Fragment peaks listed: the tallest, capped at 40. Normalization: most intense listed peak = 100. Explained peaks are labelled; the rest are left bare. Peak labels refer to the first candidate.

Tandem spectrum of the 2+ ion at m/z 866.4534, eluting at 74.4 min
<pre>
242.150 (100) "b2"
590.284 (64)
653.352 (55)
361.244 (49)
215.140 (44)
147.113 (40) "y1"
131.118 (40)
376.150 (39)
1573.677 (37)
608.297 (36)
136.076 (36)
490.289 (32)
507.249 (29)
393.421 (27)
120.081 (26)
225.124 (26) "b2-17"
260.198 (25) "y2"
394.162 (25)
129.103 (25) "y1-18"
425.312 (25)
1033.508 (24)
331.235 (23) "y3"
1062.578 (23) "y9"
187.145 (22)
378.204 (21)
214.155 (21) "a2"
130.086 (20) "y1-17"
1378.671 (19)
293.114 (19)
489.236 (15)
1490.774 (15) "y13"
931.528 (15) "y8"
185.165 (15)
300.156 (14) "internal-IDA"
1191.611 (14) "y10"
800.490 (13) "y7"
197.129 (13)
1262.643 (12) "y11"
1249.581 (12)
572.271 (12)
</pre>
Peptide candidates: {"LQIDAEMMNEIIAIK": 0.99}
Mods: none | Monoisotopic mass: 1730.8947 Da | Precursor error: -1.4 ppm | Matched intensity: 34% | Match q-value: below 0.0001 | Protein: Signal recognition particle protein (ffh, A0A0B7GUU0) | Observed mass: 1730.892 Da | Order taken from the database: L1-Q2, I3-D4, N9-I12

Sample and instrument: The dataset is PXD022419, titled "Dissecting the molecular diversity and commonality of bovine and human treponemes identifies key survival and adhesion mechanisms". The sample: organism: Treponema phagedenis; material: cell pellet. The protease used was trypsin. Mass spectrometer: Q Exactive.